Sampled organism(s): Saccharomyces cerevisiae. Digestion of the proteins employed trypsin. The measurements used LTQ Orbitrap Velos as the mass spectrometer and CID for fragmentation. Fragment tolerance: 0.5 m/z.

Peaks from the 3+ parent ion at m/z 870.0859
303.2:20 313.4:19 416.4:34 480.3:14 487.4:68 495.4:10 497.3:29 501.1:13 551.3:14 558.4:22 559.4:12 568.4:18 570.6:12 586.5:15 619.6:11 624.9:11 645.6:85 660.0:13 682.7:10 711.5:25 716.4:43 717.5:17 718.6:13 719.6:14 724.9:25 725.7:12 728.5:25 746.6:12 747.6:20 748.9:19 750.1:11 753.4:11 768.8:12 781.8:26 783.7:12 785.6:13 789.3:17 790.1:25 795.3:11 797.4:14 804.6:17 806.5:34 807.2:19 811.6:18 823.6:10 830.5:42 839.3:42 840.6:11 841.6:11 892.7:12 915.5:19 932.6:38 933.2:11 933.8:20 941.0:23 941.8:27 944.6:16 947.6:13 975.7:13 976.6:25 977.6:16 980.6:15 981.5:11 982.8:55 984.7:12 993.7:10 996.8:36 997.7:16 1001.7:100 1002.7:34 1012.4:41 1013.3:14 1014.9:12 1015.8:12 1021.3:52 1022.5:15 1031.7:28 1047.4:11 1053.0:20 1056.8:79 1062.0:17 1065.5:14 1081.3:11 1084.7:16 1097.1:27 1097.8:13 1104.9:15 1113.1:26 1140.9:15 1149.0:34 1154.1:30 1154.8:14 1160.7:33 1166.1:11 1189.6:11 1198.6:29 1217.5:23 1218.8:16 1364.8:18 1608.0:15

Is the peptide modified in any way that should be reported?
Yes. Modification(s): carbamidomethylation on C7 and oxidation on M13.

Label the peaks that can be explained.
303.2 -> y2 +QR, 416.4 -> y3 +I, 487.4 -> y4 +A, 558.4 -> y5 +A, 645.6 -> y6 +S, 716.4 -> y7 +A, 830.5 -> y8 +N, 944.6 -> y9 +N, 1001.7 -> y10 +G, 724.9 -> y14++, 789.3 -> y15++ +E, 839.3 -> y16++ +V, 941.0 -> y18++ +GF, 1021.3 -> y19++ +C[Carbamidomethyl], 1056.8 -> y20++ +A, 1113.1 -> y21++ +L, 1149.0 -> y22++ +A, 1198.6 -> y23++ +V, 313.4 -> b3 +NVV, 497.3 -> b5 +AL, 568.4 -> b6 +A, 728.5 -> b7 +C[Carbamidomethyl], 785.6 -> b8 +G, 932.6 -> b9 +F, 1031.7 -> b10 +V, 1160.7 -> b11 +E, 1364.8 -> b13 +GM[Oxidation], 1608.0 -> b15 +GW, 804.6 -> b15++, 982.8 -> b19++, 1097.1 -> b22++ +SAA, 480.3 -> b5-NH3, 711.5 -> b14++ or b7-NH3, 1217.5 -> b12 or b24++, 717.5 -> y7 isotope, 1002.7 -> y10 isotope

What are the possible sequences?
{"NVVALAC[Carbamidomethyl]GFVEGM[Oxidation]GWGNNASAAIQR": 0.99}

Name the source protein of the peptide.
Glycerol-3-phosphate dehydrogenase [NAD(+)] 2, mitochondrial (GPD2, P41911), residues 295 to 319.

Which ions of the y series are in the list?
y2, y3, y4, y5, y6, y7, y8, y9, y10, y14, y15, y16, y18, y19, y20, y21, y22 and y23.

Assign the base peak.
The ion observed at m/z 1001.7 is y10. It represents the last 10 residues (GNNASAAIQR), charge 1+.

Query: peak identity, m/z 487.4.
For m/z 487.4, the assignment is y4: the last 4 residues (AIQR), charge 1+.